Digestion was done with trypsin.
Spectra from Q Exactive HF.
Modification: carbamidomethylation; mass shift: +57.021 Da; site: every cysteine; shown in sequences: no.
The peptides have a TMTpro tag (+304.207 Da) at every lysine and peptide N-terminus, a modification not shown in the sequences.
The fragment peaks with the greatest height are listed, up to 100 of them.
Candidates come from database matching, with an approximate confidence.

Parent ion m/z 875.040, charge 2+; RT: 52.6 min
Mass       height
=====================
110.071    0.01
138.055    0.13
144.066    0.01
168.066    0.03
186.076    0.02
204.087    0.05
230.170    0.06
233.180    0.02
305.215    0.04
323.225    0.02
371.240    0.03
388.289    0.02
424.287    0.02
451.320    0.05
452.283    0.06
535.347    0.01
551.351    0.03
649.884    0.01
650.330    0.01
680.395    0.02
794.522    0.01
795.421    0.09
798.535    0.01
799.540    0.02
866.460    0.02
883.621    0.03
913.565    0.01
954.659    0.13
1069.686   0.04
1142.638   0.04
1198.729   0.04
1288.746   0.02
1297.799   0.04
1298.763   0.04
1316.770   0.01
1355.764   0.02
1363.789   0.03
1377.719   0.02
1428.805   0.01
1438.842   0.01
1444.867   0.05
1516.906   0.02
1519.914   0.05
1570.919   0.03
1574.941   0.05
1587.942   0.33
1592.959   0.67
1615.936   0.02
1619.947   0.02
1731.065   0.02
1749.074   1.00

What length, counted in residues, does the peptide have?
Residue count: 7.

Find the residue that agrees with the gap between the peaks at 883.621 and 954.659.
The difference is 71.038, which corresponds to alanine (A), residue mass 71.037.

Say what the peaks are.
y1 451.320
y2 883.621
y3 954.659
y4 1069.686
y4²⁺ 535.347
y5 1198.729
y6 1297.799
b1 452.283
b2 551.351
b3 680.395
b4 795.421
b5 866.460
b6 1298.763
b6²⁺ 649.884
a1 424.287
precursor 1749.074
whole tag 305.215

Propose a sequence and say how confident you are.
FVEDAKK, 99%

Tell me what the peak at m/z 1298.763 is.
m/z 1298.763 is assigned as b6, that is, the first 6 residues (FVEDAK), charge 1+.